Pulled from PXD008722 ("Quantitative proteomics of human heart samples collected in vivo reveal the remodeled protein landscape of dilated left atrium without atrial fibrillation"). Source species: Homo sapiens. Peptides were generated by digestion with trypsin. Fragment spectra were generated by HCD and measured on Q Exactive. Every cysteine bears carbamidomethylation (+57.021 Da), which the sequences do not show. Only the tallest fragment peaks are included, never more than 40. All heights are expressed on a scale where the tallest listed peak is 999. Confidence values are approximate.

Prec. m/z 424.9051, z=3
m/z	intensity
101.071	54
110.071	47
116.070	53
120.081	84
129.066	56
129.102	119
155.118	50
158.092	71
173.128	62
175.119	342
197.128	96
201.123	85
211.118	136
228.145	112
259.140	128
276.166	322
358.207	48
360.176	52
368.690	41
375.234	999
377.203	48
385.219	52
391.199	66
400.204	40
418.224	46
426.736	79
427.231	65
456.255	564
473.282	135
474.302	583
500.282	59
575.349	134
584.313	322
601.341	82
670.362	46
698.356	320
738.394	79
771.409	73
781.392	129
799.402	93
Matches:
1. ARIDQNTVVTR, probability 99%
Mods: none; Calculated mass: 1271.6946 Da; Mass error: -0.9 ppm; Cleavages seen: 8 of 10; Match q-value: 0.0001; Protein: Microtubule-associated tumor suppressor candidate 2 (MTUS2, Q5JR59); Species: Homo sapiens; Neutral mass: 1271.693 Da; Stretches of unproven order: A1-R2, I3-D4
Interpreted peaks: 375.234 is y3; 474.302 is y4; 456.255 is b4; 175.119 is y1; 584.313 is b5; 276.166 is y2; 698.356 is b6; 211.118 is b2-NH3; 575.349 is y5; 781.392 is b7-H2O; 259.140 is y2-NH3; 228.145 is b2; 799.402 is b7; 201.123 is int TV; 771.409 is a7; 158.092 is y1-NH3; 391.199 is b7-H2O++; 173.128 is int TV-CO; 101.071 is Q immonium; 385.219 is int RID; 358.207 is y3-NH3; 670.362 is a6; 400.204 is b7++